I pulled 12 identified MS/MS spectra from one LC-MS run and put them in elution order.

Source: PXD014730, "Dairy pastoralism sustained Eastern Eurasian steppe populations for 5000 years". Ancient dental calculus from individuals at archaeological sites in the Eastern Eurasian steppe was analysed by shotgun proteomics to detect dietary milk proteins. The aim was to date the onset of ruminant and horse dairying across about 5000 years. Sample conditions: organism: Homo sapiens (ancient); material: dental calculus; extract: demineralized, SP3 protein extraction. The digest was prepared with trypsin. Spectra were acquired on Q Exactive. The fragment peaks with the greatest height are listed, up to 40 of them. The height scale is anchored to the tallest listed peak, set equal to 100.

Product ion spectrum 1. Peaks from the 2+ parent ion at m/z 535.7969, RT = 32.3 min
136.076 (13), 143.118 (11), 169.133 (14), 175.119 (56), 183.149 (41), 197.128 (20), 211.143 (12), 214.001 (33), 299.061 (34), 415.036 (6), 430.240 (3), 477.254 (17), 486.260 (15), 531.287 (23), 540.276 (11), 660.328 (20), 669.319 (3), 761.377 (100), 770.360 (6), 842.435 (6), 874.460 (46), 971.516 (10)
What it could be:
1) VPLTETAPSR	secure
Mods: none
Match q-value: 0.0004
Labelled peaks: 175.119 [y1], 430.240 [y4], 531.287 [y5], 660.328 [y6], 761.377 [y7], 874.460 [y8], 971.516 [y9], 486.260 [y9(2+)], 197.128 [b2], 477.254 [y9-18(2+)], 169.133 [a2], 183.149 [PL-28 internal], 211.143 [PL internal]

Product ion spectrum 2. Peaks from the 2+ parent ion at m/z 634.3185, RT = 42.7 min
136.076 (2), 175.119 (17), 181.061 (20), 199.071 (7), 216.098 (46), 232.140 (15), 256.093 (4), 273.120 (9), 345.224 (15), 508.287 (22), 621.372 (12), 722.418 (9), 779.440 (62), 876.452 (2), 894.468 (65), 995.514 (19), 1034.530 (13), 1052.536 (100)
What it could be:
1) SQGTDGTLYLGR	secure
Mods: none
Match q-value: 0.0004
Labelled peaks: 175.119 [y1], 232.140 [y2], 345.224 [y3], 508.287 [y4], 621.372 [y5], 722.418 [y6], 779.440 [y7], 894.468 [y8], 995.514 [y9], 1052.536 [y10], 216.098 [b2], 273.120 [b3], 876.452 [y8-18], 1034.530 [y10-18], 199.071 [b2-17], 256.093 [b3-17], 136.076 [Y immonium]

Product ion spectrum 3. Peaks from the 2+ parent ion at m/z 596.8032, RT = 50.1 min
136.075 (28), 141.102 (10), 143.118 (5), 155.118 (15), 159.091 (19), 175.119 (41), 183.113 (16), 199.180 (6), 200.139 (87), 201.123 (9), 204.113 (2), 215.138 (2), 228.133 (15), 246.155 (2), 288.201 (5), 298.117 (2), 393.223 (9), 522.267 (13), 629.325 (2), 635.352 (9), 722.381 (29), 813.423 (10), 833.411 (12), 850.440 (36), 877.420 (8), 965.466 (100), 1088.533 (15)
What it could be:
1) NIDQSIEFAR	secure
Mods: none
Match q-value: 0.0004
Labelled peaks: 175.119 [y1], 246.155 [y2], 393.223 [y3], 522.267 [y4], 635.352 [y5], 722.381 [y6], 850.440 [y7], 965.466 [y8], 228.133 [b2], 833.411 [y7-17], 200.139 [a2], 183.113 [SI-18 internal], 201.123 [SI internal]

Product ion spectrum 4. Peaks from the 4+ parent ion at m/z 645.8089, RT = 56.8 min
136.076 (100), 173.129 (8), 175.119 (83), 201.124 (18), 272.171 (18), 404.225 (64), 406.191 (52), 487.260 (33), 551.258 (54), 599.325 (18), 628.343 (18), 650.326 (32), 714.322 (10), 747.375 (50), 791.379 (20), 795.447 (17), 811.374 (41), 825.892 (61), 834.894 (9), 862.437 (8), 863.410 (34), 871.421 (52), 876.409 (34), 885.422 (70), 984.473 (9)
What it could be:
1) REELVEEYRETFSTPYM[+15.9949]AASR	probable
Mods: oxidation on M17
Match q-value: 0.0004
Labelled peaks: 175.119 [y1], 404.225 [y4], 551.258 [y5], 714.322 [y6], 811.374 [y7], 406.191 [y7(2+)], 885.422 [b7], 791.379 [b12(2+)], 834.894 [b13(2+)], 487.260 [y5-64], 650.326 [y6-64], 747.375 [y7-64], 825.892 [b13-18(2+)], 876.409 [b14-18(2+)], 136.076 [Y immonium]

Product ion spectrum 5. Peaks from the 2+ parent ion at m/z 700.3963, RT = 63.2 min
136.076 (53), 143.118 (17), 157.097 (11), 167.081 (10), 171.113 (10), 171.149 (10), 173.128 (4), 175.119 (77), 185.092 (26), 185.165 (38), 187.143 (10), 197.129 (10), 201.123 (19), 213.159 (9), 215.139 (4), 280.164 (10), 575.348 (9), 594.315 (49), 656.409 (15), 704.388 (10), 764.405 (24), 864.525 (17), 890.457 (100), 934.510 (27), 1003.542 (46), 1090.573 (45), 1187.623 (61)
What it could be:
1) VLPSLGEESVTLR	secure
Mods: none
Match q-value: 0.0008
Labelled peaks: 175.119 [y1], 575.348 [y5], 704.388 [y6], 890.457 [y8], 1003.542 [y9], 1090.573 [y10], 1187.623 [y11], 594.315 [y11(2+)], 213.159 [b2], 185.165 [a2], 143.118 [LG-28 internal], 157.097 [PS-28 internal], 167.081 [PS-18 internal], 171.113 [LG internal], 173.128 [SL-28 internal], 185.092 [PS internal], 187.143 [TL-28 internal], 197.129 [TL-18 internal], 201.123 [SL internal], 215.139 [TL internal]

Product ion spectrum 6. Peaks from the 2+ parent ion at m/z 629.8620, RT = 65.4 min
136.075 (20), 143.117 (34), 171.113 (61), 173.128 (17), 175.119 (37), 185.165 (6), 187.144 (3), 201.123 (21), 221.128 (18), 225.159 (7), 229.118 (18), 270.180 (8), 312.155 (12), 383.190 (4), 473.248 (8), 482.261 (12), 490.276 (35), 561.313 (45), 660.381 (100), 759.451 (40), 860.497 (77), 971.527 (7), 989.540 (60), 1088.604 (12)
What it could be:
1) VAVETVVAPFAR	secure
Mods: none
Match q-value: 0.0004
Labelled peaks: 175.119 [y1], 490.276 [y4], 561.313 [y5], 660.381 [y6], 759.451 [y7], 860.497 [y8], 989.540 [y9], 1088.604 [y10], 171.113 [b2], 270.180 [b3], 473.248 [y4-17], 971.527 [y9-18], 482.261 [b5-18], 143.117 [a2], 173.128 [TV-28 internal], 201.123 [TV internal], 229.118 [VE internal]

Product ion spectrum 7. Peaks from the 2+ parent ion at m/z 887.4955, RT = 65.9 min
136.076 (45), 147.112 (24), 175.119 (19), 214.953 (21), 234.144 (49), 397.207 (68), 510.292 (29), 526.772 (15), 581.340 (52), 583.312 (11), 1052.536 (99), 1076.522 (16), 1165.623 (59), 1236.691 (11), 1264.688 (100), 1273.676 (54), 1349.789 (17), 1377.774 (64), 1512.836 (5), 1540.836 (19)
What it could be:
1) RIPVDVAEGDLVIYSK	probable
Mods: none
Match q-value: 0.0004
Labelled peaks: 147.112 [y1], 234.144 [y2], 397.207 [y3], 510.292 [y4], 581.340 [b5], 1052.536 [b10], 526.772 [b10(2+)], 1165.623 [b11], 583.312 [b11(2+)], 1264.688 [b12], 1377.774 [b13], 1540.836 [b14], 1236.691 [a12], 1512.836 [a14], 136.076 [Y immonium]

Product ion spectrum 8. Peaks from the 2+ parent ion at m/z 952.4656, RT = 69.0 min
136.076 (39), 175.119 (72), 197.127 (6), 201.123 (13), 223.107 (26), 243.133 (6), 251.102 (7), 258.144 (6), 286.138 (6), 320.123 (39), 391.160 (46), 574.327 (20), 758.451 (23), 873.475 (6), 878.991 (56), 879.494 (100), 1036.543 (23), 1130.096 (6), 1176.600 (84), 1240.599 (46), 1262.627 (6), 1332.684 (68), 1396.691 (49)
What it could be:
1) SYSAVGVGM[+15.9949]YDALALAGSR	probable
Mods: oxidation on M9
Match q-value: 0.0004
Labelled peaks: 175.119 [y1], 574.327 [y6], 758.451 [y8], 873.475 [y9], 1036.543 [y10], 1240.599 [y12], 1396.691 [y14], 251.102 [b2], 1176.600 [y12-64], 1332.684 [y14-64], 320.123 [b3-18], 391.160 [b4-18], 223.107 [a2], 258.144 [SAV internal], 136.076 [Y immonium]

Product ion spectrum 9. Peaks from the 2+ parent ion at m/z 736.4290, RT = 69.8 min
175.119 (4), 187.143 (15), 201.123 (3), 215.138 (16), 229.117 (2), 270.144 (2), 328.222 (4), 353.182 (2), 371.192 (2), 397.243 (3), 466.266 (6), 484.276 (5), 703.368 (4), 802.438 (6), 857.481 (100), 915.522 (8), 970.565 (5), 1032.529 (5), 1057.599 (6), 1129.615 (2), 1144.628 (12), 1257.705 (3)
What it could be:
1) TLLSSIPGAAVTSVR	probable
Mods: none
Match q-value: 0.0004
Labelled peaks: 175.119 [y1], 857.481 [y9], 970.565 [y10], 1057.599 [y11], 1144.628 [y12], 1257.705 [y13], 215.138 [b2], 328.222 [b3], 397.243 [b4-18], 484.276 [b5-18], 187.143 [a2], 201.123 [LS internal]
Apparently also in the isolation window: AGTLDVLVATDVAAR/2 at m/z 736.41, with 703.368 [y7], 802.438 [y8], 915.522 [y9], 1129.615 [y11]

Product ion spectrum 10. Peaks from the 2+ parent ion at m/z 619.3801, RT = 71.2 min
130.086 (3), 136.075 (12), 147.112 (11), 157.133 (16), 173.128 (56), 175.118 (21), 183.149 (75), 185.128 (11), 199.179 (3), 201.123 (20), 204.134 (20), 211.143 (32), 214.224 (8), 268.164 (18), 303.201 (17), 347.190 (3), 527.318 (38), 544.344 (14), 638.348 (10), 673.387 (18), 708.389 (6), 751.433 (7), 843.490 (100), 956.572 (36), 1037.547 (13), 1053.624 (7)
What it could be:
1) LAPLGLEGAIVGK	secure
Mods: none
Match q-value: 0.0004
Labelled peaks: 147.112 [y1], 204.134 [y2], 303.201 [y3], 544.344 [y6], 673.387 [y7], 843.490 [y9], 956.572 [y10], 1053.624 [y11], 527.318 [y11(2+)], 185.128 [b2], 751.433 [b8], 130.086 [y1-17], 157.133 [a2], 183.149 [PL-28 internal], 211.143 [PL internal], 268.164 [PLG internal]

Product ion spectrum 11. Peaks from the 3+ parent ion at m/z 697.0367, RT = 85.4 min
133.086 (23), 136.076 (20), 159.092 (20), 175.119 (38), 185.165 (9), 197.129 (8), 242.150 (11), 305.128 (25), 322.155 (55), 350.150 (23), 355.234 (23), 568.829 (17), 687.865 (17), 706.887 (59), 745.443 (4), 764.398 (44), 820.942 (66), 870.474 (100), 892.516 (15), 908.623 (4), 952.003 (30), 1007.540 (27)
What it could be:
1) WYVLDFEGEPLRPLAQR	probable
Mods: none
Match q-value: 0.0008
Labelled peaks: 175.119 [y1], 568.829 [y10(2+)], 706.887 [y12(2+)], 764.398 [y13(2+)], 820.942 [y14(2+)], 870.474 [y15(2+)], 952.003 [y16(2+)], 350.150 [b2], 322.155 [a2], 136.076 [Y immonium], 159.092 [W immonium]

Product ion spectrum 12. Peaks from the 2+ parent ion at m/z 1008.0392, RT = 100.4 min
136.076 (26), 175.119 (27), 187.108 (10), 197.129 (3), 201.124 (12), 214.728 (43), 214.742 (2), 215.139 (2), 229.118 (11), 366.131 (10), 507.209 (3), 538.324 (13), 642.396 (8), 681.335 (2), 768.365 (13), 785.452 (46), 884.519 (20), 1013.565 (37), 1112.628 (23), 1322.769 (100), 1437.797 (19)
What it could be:
1) VSYDLDPLVEVPLSLAER	probable
Mods: none
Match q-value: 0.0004
Labelled peaks: 175.119 [y1], 785.452 [y7], 884.519 [y8], 1013.565 [y9], 1112.628 [y10], 1322.769 [y12], 1437.797 [y13], 187.108 [b2], 197.129 [VP internal], 201.124 [LS internal], 229.118 [DL internal], 366.131 [SYD internal], 507.209 [YDLD internal], 538.324 [PLVEV internal], 136.076 [Y immonium]